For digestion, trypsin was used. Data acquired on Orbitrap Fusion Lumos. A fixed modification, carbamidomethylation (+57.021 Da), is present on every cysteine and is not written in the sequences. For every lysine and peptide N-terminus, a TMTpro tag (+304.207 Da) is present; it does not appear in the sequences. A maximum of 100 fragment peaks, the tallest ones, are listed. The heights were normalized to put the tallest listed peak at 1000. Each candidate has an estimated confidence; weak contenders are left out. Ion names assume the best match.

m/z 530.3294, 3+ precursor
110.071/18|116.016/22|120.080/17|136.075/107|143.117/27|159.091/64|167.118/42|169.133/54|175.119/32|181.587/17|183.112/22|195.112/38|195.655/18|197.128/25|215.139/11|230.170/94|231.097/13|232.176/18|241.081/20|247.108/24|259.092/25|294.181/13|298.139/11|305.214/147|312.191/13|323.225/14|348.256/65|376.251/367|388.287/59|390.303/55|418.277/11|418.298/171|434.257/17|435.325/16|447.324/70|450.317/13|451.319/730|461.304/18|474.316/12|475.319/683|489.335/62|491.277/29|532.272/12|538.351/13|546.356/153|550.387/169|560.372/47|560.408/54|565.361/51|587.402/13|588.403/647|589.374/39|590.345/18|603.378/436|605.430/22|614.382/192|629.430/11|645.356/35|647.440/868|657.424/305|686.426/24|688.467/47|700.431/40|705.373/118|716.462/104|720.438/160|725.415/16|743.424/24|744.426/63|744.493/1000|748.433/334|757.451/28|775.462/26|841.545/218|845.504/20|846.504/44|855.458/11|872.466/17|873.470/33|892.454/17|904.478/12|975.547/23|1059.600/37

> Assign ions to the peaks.
167.118: internal PP-CO | 169.133: internal PV-CO | 195.112: internal PP | 197.128: internal PV | 294.181: internal PPV | 305.214: whole tag | 348.256: a1 | 376.251: b1 | 447.324: a2 | 451.319: y1 | 475.319: b2 | 550.387: y2 | 560.408: a3 | 588.403: b3 | 629.430: y3-H2O | 647.440: y3 | 720.438: a4 | 744.493: y4 | 748.433: b4 | 841.545: y5

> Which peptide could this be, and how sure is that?
AVLCPPPVK
P(correct): 99%
Other possibilities: none
Probably co-isolated: IQGIEEYK [z=3] - 546.356: b2 | 603.378: b3 | 614.382: y2 | 716.462: b4 | 743.424: y3 | 845.504: b5 | 872.466: y4